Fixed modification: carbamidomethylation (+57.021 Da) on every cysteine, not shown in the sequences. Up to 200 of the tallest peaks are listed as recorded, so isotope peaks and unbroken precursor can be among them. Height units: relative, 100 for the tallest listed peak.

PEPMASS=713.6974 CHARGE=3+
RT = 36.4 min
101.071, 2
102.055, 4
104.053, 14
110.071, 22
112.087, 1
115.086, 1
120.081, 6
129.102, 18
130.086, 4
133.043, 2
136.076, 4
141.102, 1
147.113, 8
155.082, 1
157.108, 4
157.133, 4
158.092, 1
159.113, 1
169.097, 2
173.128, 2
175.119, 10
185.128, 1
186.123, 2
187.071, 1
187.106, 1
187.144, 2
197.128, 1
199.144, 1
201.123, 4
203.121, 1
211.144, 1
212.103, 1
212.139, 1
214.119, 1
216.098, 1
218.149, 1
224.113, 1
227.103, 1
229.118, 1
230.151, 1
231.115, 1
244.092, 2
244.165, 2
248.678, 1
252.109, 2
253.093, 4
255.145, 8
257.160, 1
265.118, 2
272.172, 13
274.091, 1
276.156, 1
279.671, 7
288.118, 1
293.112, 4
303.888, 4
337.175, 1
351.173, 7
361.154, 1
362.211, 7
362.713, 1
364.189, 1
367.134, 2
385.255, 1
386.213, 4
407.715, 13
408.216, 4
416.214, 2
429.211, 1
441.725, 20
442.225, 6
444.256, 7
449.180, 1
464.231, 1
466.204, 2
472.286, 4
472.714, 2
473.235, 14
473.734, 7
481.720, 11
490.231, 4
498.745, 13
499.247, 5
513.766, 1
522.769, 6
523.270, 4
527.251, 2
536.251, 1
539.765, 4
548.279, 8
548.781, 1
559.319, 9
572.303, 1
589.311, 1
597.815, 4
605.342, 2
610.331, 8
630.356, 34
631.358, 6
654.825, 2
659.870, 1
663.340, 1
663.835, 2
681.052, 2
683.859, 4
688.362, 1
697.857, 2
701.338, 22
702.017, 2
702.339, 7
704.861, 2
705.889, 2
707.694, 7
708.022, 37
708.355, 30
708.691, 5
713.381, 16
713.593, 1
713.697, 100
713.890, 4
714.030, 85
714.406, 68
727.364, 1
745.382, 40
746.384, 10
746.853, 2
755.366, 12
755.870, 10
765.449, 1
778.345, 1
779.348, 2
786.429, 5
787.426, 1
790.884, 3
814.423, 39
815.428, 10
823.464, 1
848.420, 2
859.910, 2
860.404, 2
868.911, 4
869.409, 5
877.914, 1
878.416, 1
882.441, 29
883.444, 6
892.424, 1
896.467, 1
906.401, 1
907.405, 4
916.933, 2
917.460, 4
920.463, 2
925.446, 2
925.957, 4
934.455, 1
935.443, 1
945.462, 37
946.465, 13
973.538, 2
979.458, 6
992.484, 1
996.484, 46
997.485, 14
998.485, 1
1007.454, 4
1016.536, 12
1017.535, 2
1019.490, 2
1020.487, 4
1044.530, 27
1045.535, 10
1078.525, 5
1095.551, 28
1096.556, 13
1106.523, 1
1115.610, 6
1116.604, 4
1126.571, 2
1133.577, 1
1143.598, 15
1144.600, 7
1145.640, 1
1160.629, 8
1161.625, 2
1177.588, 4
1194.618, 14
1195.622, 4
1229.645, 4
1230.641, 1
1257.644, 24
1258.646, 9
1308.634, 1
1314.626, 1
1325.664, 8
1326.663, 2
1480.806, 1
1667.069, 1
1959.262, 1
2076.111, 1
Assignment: RLSSPCIMVVNHDASSIPR - near certain
Modified residues: only the fixed ones; Elemental formula: C89H151N29O28S2; Matched intensity: 78%; Source protein: RNA cytosine C(5)-methyltransferase NSUN2 (NSUN2, Q08J23); Location: 230-248; Neutral mass: 2138.070 Da; Order taken from the database: R1-L2, P5-C6
Fragment ions:
713.697 → p(3+)
714.030 → p(3+) 13C
996.484 → y9
745.382 → y7
814.423 → b7
708.022 → p-NH3(3+)
945.462 → b8
630.356 → y6
708.355 → p-NH3(3+) 13C
882.441 → y8
1095.551 → y10
1044.530 → b9
1257.644 → b11
701.338 → b6
110.071 → immonium H
441.725 → y8(2+)
1143.598 → b10
997.485 → y9 13C
1194.618 → y11
473.235 → b8(2+)
104.053 → immonium M
946.465 → b8 13C
498.745 → y9(2+)
1096.556 → y10 13C
272.172 → y2
407.715 → b7(2+)
755.366 → b13(2+)
1016.536 → a9
175.119 → y1
746.384 → y7 13C
1045.535 → b9 13C
815.428 → b7 13C
755.870 → b13(2+) 13C
1258.646 → b11 13C
559.319 → y5
548.279 → y10(2+)
255.145 → y2-NH3
1325.664 → y12
702.339 → b6 13C
1144.600 → b10 13C
473.734 → b8(2+) 13C
707.694 → p-H2O(3+)
444.256 → b4
351.173 → b6(2+)
1115.610 → a10
522.769 → b9(2+)
979.458 → y9-NH3
631.358 → y6 13C
883.444 → y8 13C
442.225 → y8(2+) 13C
1078.525 → y10-NH3
786.429 → a7
499.247 → y9(2+) 13C
708.691 → p-NH3(3+) 13C2
869.409 → b16-H2O(2+) 13C
472.286 → y4
1229.645 → a11
597.815 → y11(2+)
408.216 → b7(2+) 13C
868.911 → b16-H2O(2+)
523.270 → b9(2+) 13C
201.123 → internal LS
490.231 → y9-NH3(2+)
539.765 → y10-NH3(2+)
1195.622 → y11 13C
157.108 → y1-H2O
253.093 → internal HD
1177.588 → y11-NH3
1116.604 → a10 13C
790.884 → b14(2+)
1017.535 → a9 13C
133.043 → immonium C(cam)
925.446 → b17-H2O(2+)
173.128 → internal LS-CO
466.204 → internal VNHD
746.853 → b13-NH3(2+)
252.109 → internal NH
1326.663 → y12 13C
848.420 → y15(2+)
1126.571 → b10-NH3
367.134 → internal NHD
697.857 → b12(2+)
654.825 → y12-NH3(2+)
199.144 → internal VV
214.119 → b4-NH3(2+)
224.113 → internal NH-CO
934.455 → b17(2+)
787.426 → a7 13C
548.781 → y10(2+) 13C
112.087 → immonium R-NH3
231.115 → internal MV
572.303 → b10(2+)
998.485 → y9 13C2
1308.634 → y12-NH3
663.340 → y12(2+)
878.416 → b16(2+) 13C
877.914 → b16(2+)
187.071 → internal DA
1230.641 → a11 13C
364.189 → y7-H2O(2+)
203.121 → internal MV-CO
158.092 → y1-NH3
385.255 → y3
935.443 → y17(2+)
513.766 → b9-H2O(2+)
211.144 → internal IP
464.231 → b8-H2O(2+)

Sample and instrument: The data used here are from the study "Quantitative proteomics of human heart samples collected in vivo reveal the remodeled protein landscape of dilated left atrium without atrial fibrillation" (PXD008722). Species of origin: Homo sapiens. Sample details: material: right atrium biopsy; clinical group: mitral valve regurgitation; fraction: 1. Enzyme: trypsin. Acquisition: HCD on Q Exactive.